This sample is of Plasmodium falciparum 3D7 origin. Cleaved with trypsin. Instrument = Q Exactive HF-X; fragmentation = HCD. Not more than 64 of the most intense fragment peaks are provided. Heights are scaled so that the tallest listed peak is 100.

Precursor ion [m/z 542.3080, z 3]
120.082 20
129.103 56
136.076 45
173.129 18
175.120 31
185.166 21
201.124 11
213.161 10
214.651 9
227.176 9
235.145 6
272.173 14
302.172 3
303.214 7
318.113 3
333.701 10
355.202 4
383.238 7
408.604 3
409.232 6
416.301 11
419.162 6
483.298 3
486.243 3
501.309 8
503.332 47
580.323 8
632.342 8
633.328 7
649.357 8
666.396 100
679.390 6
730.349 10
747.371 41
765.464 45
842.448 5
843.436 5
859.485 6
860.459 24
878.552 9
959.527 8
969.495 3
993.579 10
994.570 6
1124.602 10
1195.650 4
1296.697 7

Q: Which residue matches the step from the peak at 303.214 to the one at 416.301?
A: Gap: 113.087 | Match: leucine or isoleucine (L/I) | Residue mass: 113.084

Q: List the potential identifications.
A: KTVTAMDIVYSLKR
ID confidence: 99%
Also possible: none found

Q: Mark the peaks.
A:
175.120 → y1
303.214 → y2
416.301 → y3
503.332 → y4
666.396 → y5
333.701 → y5^2
765.464 → y6
383.238 → y6^2
878.552 → y7
993.579 → y8
1124.602 → y9
1195.650 → y10
1296.697 → y11
501.309 → b5
632.342 → b6
747.371 → b7
860.459 → b8
959.527 → b9
649.357 → y5-17
483.298 → b5-18
730.349 → b7-17
842.448 → b8-18
843.436 → b8-17
173.129 → internal-TV-28
185.166 → internal-IV-28
201.124 → internal-TV
213.161 → internal-IV
302.172 → internal-TVT
318.113 → internal-AMD
419.162 → internal-TAMD
136.076 → Y immonium

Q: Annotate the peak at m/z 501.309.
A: The ion observed at m/z 501.309 is b5. It represents the first 5 residues (KTVTA), charge 1+.

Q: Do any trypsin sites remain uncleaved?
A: Yes: after K1 and K13 (2 in all).